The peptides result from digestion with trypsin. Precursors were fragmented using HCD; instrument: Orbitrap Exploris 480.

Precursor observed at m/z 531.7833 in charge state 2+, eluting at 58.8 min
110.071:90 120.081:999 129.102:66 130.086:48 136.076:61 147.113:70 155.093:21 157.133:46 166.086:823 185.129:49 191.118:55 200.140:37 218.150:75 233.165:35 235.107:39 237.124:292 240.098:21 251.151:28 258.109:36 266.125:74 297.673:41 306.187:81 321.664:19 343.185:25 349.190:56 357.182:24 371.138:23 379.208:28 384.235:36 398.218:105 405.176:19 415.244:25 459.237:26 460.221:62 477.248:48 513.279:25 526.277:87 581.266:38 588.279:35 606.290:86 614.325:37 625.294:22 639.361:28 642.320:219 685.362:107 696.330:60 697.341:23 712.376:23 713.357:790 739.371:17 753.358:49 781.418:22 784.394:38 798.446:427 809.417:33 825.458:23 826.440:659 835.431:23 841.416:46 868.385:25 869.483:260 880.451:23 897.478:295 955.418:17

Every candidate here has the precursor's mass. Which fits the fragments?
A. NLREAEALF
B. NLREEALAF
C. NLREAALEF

The answer is B. How many b and y ions does each candidate match? 8 for A, 11 for B and 5 for C.

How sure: 99%
Fragment ions: {"imm. F": 120.081, "y1": 166.086, "b6": 713.357, "b7": 826.440, "a7": 798.446, "b8": 897.478, "y2": 237.124, "a8": 869.483, "b5": 642.320, "a6": 685.362, "b6-NH3": 696.330, "internal AL": 185.129, "internal AL-CO": 157.133, "a2": 200.140, "a5": 614.325, "b3": 384.235, "b7-NH3": 809.417, "b4": 513.279, "b6++": 357.182, "y7": 835.431, "b8-NH3": 880.451, "b5-NH3": 625.294, "b5++": 321.664}